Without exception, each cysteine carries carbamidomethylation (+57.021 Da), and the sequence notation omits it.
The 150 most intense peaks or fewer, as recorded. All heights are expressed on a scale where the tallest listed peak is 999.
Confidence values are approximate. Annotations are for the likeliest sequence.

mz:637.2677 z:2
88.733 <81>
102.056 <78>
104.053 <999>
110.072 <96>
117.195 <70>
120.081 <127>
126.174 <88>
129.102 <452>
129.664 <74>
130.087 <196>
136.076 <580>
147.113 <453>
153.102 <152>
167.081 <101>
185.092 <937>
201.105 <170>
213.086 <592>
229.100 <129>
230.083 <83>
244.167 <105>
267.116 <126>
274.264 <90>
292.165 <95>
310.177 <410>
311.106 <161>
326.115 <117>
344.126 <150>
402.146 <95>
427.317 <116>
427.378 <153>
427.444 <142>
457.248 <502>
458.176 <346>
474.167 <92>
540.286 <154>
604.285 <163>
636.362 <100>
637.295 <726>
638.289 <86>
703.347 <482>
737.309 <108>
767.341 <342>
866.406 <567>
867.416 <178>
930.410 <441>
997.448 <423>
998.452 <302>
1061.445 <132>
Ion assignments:
104.05,immonium M
185.09,a2
213.09,b2
136.08,immonium Y
866.41,y6-CH4SO
457.25,y3
703.35,y5-CH4SO
147.11,y1
129.10,y1-H2O
930.41,y6
997.45,y7-CH4SO
310.18,y2
458.18,internal-MYY
767.34,y5
998.45,y7-CH4SO+i
130.09,y1-NH3
867.42,y6-CH4SO+i
201.11,internal-PM-CO
604.29,y4
311.11,internal-YM(+15.99)
540.29,y4-CH4SO
344.13,b3
1061.45,y7
229.10,internal-PM
120.08,immonium F
326.12,b3-H2O
292.17,y2-H2O
474.17,internal-YYM(+15.99)
Match: DPMYYM(+15.99)FYK
Probability correct: 0.99
Next best: n/a
Modifications: oxidation on M6
Matched intensity: 78%
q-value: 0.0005
Precursor neutral mass: 1272.521 Da
Stretches of unproven order: D1-P2

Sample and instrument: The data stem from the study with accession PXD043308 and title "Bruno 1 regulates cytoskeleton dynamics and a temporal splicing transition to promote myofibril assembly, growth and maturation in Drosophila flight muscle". The material is from Drosophila melanogaster. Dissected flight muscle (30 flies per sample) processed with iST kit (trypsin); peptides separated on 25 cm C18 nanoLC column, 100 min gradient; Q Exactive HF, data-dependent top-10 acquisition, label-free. Sample details: material: flight muscle. The protease used was trypsin. The spectra come from Q Exactive HF, and fragmentation was by HCD.